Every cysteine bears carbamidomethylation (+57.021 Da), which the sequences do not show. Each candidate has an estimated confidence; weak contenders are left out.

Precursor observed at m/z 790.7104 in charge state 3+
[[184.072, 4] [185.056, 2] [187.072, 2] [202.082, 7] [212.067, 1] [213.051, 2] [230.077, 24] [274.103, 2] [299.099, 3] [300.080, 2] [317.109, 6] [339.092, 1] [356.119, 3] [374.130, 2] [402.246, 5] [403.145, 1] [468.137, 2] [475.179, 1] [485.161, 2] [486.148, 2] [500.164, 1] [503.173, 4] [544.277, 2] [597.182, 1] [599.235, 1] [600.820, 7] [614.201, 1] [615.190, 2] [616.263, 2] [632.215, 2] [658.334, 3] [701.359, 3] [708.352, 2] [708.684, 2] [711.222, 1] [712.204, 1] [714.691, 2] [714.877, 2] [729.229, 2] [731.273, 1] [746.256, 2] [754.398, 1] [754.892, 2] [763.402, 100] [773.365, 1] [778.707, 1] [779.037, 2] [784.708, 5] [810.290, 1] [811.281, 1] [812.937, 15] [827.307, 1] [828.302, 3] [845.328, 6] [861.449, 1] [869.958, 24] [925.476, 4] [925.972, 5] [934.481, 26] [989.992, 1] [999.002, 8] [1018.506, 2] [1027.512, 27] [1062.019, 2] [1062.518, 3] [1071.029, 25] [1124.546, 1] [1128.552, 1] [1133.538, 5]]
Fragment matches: [(402.25, "y3"), (701.36, "y6"), (544.28, "y9^2"), (600.82, "y10^2"), (658.33, "y11^2"), (714.88, "y12^2"), (763.40, "y13^2"), (812.94, "y14^2"), (869.96, "y15^2"), (934.48, "y16^2"), (999.00, "y17^2"), (1027.51, "y18^2"), (1071.03, "y19^2"), (230.08, "b2"), (317.11, "b3"), (374.13, "b4"), (503.17, "b5"), (632.22, "b6"), (746.26, "b7"), (845.33, "b8"), (754.40, "y13-H2O^2"), (754.89, "y13-NH3^2"), (861.45, "y15-NH3^2"), (925.48, "y16-H2O^2"), (925.97, "y16-NH3^2"), (989.99, "y17-H2O^2"), (1018.51, "y18-H2O^2"), (1062.02, "y19-H2O^2"), (1062.52, "y19-NH3^2"), (212.07, "b2-H2O"), (213.05, "b2-NH3"), (299.10, "b3-H2O"), (300.08, "b3-NH3"), (356.12, "b4-H2O"), (485.16, "b5-H2O"), (486.15, "b5-NH3"), (614.20, "b6-H2O"), (615.19, "b6-NH3"), (729.23, "b7-NH3"), (828.30, "b8-NH3"), (202.08, "a2"), (475.18, "a5"), (784.71, "prec-H2O^3"), (187.07, "GE internal"), (274.10, "SGE internal"), (403.15, "SGEE internal")]
Shortlist:
1. NDSGEENVPLDLTREPSDNLR [near certain, 99%]
Formula: C96H156N30O40
Calculated mass: 2369.1095 Da
Precursor mass error: -0.1 ppm
Share of listed intensity explained: 90%
Neutral mass: 2369.109 Da
Stretches of unproven order: N1-D2, T13-E15, P16-D18, N19-R21

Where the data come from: Experimental condition: run type: standard. The technique used to fragment the peptides was HCD. No biological sample was used; the peptides were synthesised.